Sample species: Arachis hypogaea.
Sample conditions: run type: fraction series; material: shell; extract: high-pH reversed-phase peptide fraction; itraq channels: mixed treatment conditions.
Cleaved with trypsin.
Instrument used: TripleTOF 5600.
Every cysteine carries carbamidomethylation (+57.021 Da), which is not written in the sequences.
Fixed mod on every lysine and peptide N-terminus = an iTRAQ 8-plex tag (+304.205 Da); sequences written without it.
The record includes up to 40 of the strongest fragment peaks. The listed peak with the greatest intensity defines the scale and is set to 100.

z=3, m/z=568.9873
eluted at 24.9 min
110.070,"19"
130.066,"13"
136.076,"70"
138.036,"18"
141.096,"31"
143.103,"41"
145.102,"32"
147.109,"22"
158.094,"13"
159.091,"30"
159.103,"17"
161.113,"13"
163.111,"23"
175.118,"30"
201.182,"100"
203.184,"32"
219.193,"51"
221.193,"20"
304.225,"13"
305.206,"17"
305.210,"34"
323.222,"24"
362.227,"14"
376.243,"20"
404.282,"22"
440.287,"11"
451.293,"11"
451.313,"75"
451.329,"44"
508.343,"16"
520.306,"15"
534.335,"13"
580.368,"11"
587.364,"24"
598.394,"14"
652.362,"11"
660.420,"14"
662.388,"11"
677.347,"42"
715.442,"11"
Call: AGEDVTIQVALER
Confidence: 90%
Modified residues: only the fixed ones | Theoretical neutral mass: 1703.9361 Da | Precursor error: +2.3 ppm | Intensity explained: 13% | Cleavages seen: 3 of 12 | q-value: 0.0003 | Residues the ladder does not order: G2-D4, V5-E12
Annotated peaks:
110.070,"19" (unknown)
130.066,"13" (unknown)
136.076,"70" (unknown)
138.036,"18" (unknown)
141.096,"31" (unknown)
143.103,"41" (unknown)
145.102,"32" (unknown)
147.109,"22" (unknown)
158.094,"13" (y1-NH3)
159.091,"30" (unknown)
159.103,"17" (unknown)
161.113,"13" (unknown)
163.111,"23" (unknown)
175.118,"30" (y1)
201.182,"100" (unknown)
203.184,"32" (unknown)
219.193,"51" (unknown)
221.193,"20" (unknown)
304.225,"13" (unknown)
305.206,"17" (unknown)
305.210,"34" (cleaved tag)
323.222,"24" (unknown)
362.227,"14" (unknown)
376.243,"20" (b1)
404.282,"22" (unknown)
440.287,"11" (unknown)
451.293,"11" (unknown)
451.313,"75" (unknown)
451.329,"44" (unknown)
508.343,"16" (unknown)
520.306,"15" (unknown)
534.335,"13" (unknown)
580.368,"11" (unknown)
587.364,"24" (unknown)
598.394,"14" (unknown)
652.362,"11" (unknown)
660.420,"14" (unknown)
662.388,"11" (unknown)
677.347,"42" (b4)
715.442,"11" (unknown)